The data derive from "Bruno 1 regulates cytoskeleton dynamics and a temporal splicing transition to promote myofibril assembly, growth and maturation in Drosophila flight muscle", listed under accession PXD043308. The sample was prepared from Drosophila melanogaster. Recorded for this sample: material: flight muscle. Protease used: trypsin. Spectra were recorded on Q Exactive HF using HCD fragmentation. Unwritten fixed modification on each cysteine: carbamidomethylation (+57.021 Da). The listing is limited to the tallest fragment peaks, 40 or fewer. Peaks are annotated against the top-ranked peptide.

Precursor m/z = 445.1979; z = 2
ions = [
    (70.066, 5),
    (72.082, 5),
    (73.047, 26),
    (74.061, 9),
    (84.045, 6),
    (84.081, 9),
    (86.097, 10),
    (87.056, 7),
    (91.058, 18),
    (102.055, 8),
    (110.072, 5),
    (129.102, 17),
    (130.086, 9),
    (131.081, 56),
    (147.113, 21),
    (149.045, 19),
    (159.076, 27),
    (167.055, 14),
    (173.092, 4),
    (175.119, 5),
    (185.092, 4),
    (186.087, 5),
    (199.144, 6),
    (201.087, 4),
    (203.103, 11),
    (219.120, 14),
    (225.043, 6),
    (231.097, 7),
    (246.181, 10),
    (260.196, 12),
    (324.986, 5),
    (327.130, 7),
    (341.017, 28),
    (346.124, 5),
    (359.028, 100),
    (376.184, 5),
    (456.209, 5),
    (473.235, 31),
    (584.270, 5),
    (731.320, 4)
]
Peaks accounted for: 147.113 -> y1 +K | 376.184 -> y3 +ND | 473.235 -> y4 +P | 731.320 -> y6 +EE | 159.076 -> b2 +SA | 129.102 -> y1-H2O | 130.086 -> y1-NH3 | 456.209 -> y4-NH3 | 584.270 -> y5-H2O | 131.081 -> a2 | 327.130 -> int. PND | 70.066 -> imm P | 84.045 -> imm E-H2O | 84.081 -> imm K-NH3 | 87.056 -> imm N | 102.055 -> imm E
Suggested sequence: SAEEPNDK
Confidence in the match: 99%
Alternatives: none
Elemental formula: C35H56N10O17 | Monoisotopic mass: 888.3825 Da | Intensity explained: 40% | Cleavages seen: 4 of 7 | Protein: Heat shock protein 22 (Hsp22, P02515) | Residues: 163-170 | Protein's organism: Drosophila melanogaster | Precursor neutral mass: 888.381 Da | Stretches of unproven order: S1-A2, N6-D7